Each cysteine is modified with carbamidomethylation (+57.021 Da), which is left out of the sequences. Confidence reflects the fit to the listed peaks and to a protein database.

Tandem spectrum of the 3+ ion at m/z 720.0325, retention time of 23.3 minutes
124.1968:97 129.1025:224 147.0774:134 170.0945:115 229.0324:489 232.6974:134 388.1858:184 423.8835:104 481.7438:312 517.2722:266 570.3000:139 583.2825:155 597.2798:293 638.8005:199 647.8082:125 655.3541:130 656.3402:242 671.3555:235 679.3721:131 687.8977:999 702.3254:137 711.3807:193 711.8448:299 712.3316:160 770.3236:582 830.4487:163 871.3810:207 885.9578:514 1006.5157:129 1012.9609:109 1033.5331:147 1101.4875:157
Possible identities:
- KKSNSPGTASSGSSRLPQPSGAG	0.60
Measured neutral mass: 2157.076 Da
Fragment matches:
124.1968 97 ?
129.1025 224 b2 2+
147.0774 134 y2
170.0945 115 ?
229.0324 489 ?
232.6974 134 ?
388.1858 184 y5
423.8835 104 ?
481.7438 312 ?
517.2722 266 ?
570.3000 139 ?
583.2825 155 ?
597.2798 293 ?
638.8005 199 b14 2+
647.8082 125 ?
655.3541 130 ?
656.3402 242 ?
671.3555 235 ?
679.3721 131 ?
687.8977 999 ?
702.3254 137 ?
711.3807 193 ?
711.8448 299 ?
712.3316 160 ?
770.3236 582 ?
830.4487 163 ?
871.3810 207 ?
885.9578 514 b18 2+
1006.5157 129 b21 2+
1012.9609 109 ?
1033.5331 147 b22-NH3 2+
1101.4875 157 ?
Likely co-fragmented peptide: KPNMVTPGHACTQ (2+), giving b6 671.3555, y7 770.3236, y8 871.3810, y10 1101.4875

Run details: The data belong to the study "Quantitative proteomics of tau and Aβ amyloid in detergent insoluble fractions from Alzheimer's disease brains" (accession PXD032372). Taxon: Homo sapiens. Proteins were proteolysed with Lys-N. MS instrument: Orbitrap Eclipse | fragmentation: HCD.